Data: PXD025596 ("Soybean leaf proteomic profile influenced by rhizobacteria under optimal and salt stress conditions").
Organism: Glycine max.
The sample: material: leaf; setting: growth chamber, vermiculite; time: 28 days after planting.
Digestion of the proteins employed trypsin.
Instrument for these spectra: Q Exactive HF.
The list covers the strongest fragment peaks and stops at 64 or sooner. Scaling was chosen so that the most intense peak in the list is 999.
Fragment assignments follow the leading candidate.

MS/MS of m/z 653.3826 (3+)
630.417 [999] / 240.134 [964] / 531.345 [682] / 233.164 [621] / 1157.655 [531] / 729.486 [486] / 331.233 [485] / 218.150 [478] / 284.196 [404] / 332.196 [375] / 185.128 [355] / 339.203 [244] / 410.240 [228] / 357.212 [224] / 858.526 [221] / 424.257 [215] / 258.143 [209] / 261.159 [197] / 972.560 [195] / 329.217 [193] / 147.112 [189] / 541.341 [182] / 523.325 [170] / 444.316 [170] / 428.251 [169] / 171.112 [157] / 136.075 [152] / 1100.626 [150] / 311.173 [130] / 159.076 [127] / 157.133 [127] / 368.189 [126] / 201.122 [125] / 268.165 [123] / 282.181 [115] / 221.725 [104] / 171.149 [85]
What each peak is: 147.112 y(1), 157.133 internal-AL-CO, 159.076 b(2), 171.112 internal-VA, 185.128 internal-AL, 201.122 y(2)-NH3, 218.150 y(2), 233.164 internal-LF-CO, 240.134 b(3)-H2O, 258.143 b(3), 261.159 internal-LF, 284.196 internal-VAL, 329.217 a(4), 331.233 y(3), 332.196 internal-ALF, 339.203 b(4)-H2O, 357.212 b(4), 410.240 b(5)-H2O, 428.251 b(5), 444.316 y(4), 523.325 b(6)-H2O, 531.345 y(5), 630.417 y(6), 729.486 y(7), 858.526 y(8), 972.560 y(9), 1157.655 y(12)
Peptide call: ASVVALFLGGANEVVSILAK (confidence 0.99)
Mods: none; Formula: C90H152N22O26; Theoretical neutral mass: 1957.1248 Da; Precursor error: +0.6 ppm; Matched intensity: 87%; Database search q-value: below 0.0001; Neutral mass: 1957.126 Da